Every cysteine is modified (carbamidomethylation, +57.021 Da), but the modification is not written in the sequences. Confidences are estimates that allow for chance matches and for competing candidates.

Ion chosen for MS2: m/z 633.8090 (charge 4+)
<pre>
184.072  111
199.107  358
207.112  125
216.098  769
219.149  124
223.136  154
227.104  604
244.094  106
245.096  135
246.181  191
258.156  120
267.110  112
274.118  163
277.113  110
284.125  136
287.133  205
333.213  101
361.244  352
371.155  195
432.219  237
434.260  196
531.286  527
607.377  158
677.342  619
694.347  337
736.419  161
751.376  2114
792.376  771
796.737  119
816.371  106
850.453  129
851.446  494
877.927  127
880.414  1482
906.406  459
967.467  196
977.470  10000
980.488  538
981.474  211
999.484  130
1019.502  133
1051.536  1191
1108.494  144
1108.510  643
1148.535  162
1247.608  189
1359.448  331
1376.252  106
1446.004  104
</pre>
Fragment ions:
246.181: y2 +VK
333.213: y3 +S
434.260: y4 +T
677.342: y7 +GGE
792.376: y8 +D
906.406: y9 +N
1019.502: y10 +L
1148.535: y11 +E
1247.608: y12 +V
999.484: y18++
796.737: y22+++
184.072: b3-H2O
Candidate sequences:
* GSGSFVNEHEIKVELNDGGETSVK (fairly high, 90%)
Modified residues: none
Mass error: -2.8 ppm
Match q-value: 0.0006
Species: Verticillium dahliae
Measured neutral mass: 2531.207 Da
Order taken from the database: G1-S2, G3-V6, N7-K12, G18-E20, V23-K24

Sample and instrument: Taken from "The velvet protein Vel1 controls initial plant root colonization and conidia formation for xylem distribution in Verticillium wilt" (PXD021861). Taxon: Verticillium dahliae JR2. Conditions of this sample: strain: JR2; material: mycelium; medium: potato dextrose medium; time: 72 h growth; extract: GFP-Trap affinity pull-down. Protein digestion was performed with trypsin. The mass spectrometer used for acquisition was Q Exactive HF. These are deconvoluted peaks, so an ion of higher charge, the precursor included, can appear at its 1+ m/z.